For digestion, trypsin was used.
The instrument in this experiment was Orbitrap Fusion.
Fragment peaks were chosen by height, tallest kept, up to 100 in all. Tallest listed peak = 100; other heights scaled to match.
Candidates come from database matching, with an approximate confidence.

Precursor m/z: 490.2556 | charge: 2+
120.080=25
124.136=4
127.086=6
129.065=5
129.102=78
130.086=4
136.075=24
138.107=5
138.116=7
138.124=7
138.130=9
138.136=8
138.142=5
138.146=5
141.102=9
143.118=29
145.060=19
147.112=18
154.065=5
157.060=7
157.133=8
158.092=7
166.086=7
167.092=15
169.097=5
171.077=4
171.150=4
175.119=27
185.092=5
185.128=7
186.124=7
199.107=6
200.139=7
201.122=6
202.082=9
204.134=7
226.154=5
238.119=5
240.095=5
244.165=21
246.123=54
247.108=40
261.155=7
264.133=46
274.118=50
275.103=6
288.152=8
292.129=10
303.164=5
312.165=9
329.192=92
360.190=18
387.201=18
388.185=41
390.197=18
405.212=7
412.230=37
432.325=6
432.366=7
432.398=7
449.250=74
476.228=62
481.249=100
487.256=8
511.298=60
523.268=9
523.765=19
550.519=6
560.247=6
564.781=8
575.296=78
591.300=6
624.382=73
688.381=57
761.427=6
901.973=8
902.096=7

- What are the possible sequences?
  QYIVM(ox)PGR
Estimated confidence: firm
Next best: none

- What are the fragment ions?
  Y immonium at 136.075, y1-NH3 at 158.092, y1 at 175.119, a2 at 264.133, b2-H2O at 274.118, b2-NH3 at 275.103, y5^2 at 288.152, b2 at 292.129, y3-NH3 at 312.165, y3 at 329.192, b3-H2O at 387.201, b3-NH3 at 388.185, b3 at 405.212, y4-CH4SO at 412.230, y4 at 476.228, prec-H2O^2 at 481.249, b4-NH3 at 487.256, y5-CH4SO at 511.298, y5 at 575.296, y6-CH4SO at 624.382, y6 at 688.381

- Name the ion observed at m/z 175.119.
  That peak, m/z 175.119, is y1: the last residue (R), charge 1+.

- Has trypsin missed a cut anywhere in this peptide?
  Missed cleavages: none.

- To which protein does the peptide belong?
  50S ribosomal protein L21, chloroplastic (LOC123127406, A0A3B6NN89), residues 95 to 102 (not unique: other genes encoding it, 2).